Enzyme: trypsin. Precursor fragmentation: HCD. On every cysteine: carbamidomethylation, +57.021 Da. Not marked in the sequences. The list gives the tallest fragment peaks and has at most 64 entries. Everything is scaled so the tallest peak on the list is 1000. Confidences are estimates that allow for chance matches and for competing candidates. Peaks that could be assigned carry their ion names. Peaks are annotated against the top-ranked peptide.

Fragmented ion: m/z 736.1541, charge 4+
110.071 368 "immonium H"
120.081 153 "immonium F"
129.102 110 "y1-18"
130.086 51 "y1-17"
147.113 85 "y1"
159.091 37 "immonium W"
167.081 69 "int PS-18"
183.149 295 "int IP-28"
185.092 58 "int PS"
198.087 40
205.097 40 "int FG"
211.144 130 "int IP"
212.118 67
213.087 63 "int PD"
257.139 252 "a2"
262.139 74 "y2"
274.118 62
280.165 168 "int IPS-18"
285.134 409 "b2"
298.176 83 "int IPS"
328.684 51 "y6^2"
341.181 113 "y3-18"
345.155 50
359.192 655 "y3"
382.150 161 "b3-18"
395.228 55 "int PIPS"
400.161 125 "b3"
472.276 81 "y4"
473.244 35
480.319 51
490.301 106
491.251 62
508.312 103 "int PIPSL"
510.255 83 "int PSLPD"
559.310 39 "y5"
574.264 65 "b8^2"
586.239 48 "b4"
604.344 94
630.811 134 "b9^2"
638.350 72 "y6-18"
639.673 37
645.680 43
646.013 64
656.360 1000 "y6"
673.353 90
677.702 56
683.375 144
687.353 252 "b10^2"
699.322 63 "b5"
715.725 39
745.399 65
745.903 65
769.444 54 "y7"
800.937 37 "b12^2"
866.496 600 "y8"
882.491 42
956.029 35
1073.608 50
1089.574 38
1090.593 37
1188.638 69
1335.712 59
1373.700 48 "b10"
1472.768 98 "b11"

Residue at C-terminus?
K (lysine).

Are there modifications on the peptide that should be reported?
None to report.

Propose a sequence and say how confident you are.
HFDWLYERLLVKFGSAIPIPSLPDK 99%

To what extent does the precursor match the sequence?
Expected m/z 736.1548; deviation -1.0 ppm.

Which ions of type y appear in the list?
y1, y2, y3, y4, y5, y6, y7 and y8.